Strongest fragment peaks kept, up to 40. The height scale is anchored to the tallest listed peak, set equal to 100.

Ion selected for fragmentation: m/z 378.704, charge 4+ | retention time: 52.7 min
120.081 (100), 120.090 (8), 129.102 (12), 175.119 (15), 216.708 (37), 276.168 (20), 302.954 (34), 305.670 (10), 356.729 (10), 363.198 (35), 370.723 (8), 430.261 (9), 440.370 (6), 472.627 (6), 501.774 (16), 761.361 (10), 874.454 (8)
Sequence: KINRDLFDFSTR (90%)
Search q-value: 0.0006
Organism: Homo sapiens
Neutral mass: 1510.787 Da
Peak identities: y_1 at 175.119, y_2 at 276.168, y_3 at 363.198, b_6(2+) at 370.723, b_8(2+) at 501.774, b_5-NH3(2+) at 305.670, imm. F at 120.081

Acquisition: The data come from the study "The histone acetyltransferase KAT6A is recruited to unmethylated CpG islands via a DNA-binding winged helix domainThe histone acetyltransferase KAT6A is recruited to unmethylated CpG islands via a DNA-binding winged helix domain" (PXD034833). Biological source: Homo sapiens. Recorded for this sample: strain: HEK293; material: cells; extract: FLAG immunoprecipitation. Proteins were cut into peptides with trypsin. The instrument in this experiment was Q Exactive HF; ions were fragmented by HCD.